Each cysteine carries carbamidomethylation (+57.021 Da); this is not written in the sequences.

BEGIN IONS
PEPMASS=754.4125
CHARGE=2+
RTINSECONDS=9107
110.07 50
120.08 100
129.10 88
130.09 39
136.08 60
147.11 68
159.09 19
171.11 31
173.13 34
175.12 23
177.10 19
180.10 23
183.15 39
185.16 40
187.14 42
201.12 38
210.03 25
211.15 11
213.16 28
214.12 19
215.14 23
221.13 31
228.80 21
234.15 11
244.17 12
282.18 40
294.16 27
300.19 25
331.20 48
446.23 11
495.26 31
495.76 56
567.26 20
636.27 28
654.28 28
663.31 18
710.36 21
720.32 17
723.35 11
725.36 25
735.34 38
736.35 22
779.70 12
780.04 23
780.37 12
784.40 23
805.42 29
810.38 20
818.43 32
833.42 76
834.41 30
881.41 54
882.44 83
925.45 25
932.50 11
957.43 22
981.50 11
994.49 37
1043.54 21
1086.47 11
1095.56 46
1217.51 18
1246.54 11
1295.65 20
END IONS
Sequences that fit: {"VLSINVTATAM(ox)MIK": "70%", "VLSINVTATAMM(ox)IK": "30%"}
The peaks do not settle the modification site.
Protein match: Dehydrogenase/reductase SDR family member 4 (Dhrs4, Q99LB2) | Position in protein: 138-151 | Protein's organism: Mus musculus | Measured neutral mass: 1506.810 Da
Peak annotations (first sequence): y1-H2O+ = 129.10; y1-NH3+ = 130.09; y1+ = 147.11; a2+ = 185.16; b2+ = 213.16; b3-H2O+ = 282.18; b3+ = 300.19; y6+ = 710.36; y8+ = 882.44; y9+ = 981.50; y10+ = 1095.56

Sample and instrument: The analysed material came from Mus musculus. The sample: material: primary hepatocytes; genotype: liver-specific Cluh knockout. Enzyme: trypsin. Spectra were recorded on Q Exactive using HCD fragmentation.